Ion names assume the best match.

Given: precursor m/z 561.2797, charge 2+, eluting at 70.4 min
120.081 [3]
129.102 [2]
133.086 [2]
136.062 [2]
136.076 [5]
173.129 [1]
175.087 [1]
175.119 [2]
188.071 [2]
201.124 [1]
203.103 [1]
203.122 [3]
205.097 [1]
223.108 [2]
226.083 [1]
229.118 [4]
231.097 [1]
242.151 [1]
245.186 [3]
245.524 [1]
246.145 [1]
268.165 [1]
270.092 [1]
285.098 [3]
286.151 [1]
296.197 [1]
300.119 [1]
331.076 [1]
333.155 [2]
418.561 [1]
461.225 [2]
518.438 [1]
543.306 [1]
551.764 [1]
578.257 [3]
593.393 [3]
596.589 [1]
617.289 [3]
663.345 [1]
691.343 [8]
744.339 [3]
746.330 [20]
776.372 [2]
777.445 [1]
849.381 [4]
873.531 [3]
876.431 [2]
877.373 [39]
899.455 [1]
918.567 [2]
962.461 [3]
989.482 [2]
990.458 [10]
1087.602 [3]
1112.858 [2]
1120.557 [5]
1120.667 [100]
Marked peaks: 245.186 [y2], 286.151 [b2], 617.289 [b5], 746.330 [b6], 877.373 [b7], 990.458 [b8], 849.381 [a7], 962.461 [a8]
Possible identities:
1. RETTEEMLL (98%)
PTMs: none
Formula: C46H80N12O18S
Mass error: +1.3 ppm
Explained intensity: 29%
Cleavages seen: 5 of 8
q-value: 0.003
Species: Homo sapiens
Observed mass: 1120.545 Da
Order taken from the database: R1-E2, T3-E5

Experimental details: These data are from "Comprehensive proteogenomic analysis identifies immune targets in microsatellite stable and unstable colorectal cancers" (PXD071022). Sample from Homo sapiens. Conditions of this sample: material: primary tumor tissue (colon); clinical group: colorectal adenocarcinoma; extract: HLA class I peptides (W6/32 immunoprecipitation). Keep in mind that nobody digested this sample with a protease before measuring it. Analysis was carried out on Orbitrap Ascend.